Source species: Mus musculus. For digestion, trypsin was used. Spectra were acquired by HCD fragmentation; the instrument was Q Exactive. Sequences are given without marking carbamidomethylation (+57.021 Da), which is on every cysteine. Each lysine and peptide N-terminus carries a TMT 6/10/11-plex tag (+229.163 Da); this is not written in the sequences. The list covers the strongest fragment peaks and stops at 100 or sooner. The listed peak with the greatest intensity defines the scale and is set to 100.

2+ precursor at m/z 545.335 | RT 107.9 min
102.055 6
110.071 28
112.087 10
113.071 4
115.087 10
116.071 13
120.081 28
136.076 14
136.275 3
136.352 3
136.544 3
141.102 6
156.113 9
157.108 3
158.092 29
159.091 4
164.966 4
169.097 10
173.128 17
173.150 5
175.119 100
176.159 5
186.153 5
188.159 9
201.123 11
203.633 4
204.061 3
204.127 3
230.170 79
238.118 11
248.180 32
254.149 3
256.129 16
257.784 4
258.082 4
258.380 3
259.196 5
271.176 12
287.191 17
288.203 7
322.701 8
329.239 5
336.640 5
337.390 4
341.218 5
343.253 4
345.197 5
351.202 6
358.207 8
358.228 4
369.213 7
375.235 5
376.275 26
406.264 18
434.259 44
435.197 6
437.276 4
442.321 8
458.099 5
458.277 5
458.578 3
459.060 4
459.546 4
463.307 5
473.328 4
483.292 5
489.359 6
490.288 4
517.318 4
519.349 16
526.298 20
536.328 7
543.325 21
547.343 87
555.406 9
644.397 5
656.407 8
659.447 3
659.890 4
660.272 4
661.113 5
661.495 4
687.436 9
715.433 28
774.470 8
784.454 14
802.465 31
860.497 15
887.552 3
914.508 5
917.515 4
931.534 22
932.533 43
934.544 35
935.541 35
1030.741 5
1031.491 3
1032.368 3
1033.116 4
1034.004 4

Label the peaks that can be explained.
175.119 y1; 288.203 y2; 375.235 y3; 543.325 y5; 656.407 y6; 287.191 b1; 434.259 b2; 547.343 b3; 644.397 b4; 715.433 b5; 802.465 b6; 157.108 y1-18; 158.092 y1-17; 271.176 y2-17; 358.207 y3-17; 526.298 y5-17; 784.454 b6-18; 259.196 a1; 406.264 a2; 519.349 a3; 687.436 a5; 774.470 a6; 536.328 parent-18^2+; 141.102 int. PA-28; 169.097 int. PA; 173.128 int. SL-28; 201.123 int. SL; 238.118 int. PAS-18; 256.129 int. PAS; 369.213 int. LPAS; 112.087 immonium R-17; 120.081 immonium F; 230.170 intact tag

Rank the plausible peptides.
GFLPASLR [0.99]

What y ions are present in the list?
y1, y2, y3, y5 and y6.

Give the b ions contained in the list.
b1, b2, b3, b4, b5 and b6.